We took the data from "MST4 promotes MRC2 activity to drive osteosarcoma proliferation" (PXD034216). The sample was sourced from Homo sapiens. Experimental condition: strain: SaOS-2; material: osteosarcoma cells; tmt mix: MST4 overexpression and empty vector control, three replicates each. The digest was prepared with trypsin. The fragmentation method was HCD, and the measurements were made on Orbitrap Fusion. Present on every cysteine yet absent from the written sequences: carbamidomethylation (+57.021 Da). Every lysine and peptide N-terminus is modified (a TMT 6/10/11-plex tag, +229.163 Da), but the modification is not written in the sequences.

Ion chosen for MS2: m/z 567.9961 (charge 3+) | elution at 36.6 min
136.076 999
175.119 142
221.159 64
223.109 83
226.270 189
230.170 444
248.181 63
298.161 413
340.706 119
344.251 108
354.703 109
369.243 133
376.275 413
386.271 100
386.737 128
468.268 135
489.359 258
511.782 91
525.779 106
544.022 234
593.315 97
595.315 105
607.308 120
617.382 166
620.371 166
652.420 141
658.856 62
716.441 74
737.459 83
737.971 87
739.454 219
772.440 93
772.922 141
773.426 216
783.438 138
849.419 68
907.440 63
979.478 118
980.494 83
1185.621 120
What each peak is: 376.275 is y1, 489.359 is y2, 652.420 is y3, 739.454 is y4, 658.856 is y9^2, 386.271 is b1, 525.779 is b7^2, 607.308 is b8^2, 620.371 is b4-NH3, 783.438 is b5-NH3, 136.076 is imm Y, 230.170 is tag ion
Proposed peptide: RPPGYYSYLK
Confidence: confident, 99%
Competing matches: -
Error: +0.5 ppm | Protein: Ubiquitin carboxyl-terminal hydrolase 10 (USP10, Q14694) | Location: 155-164 | Neutral mass: 1700.966 Da | Order taken from the database: P2-Y6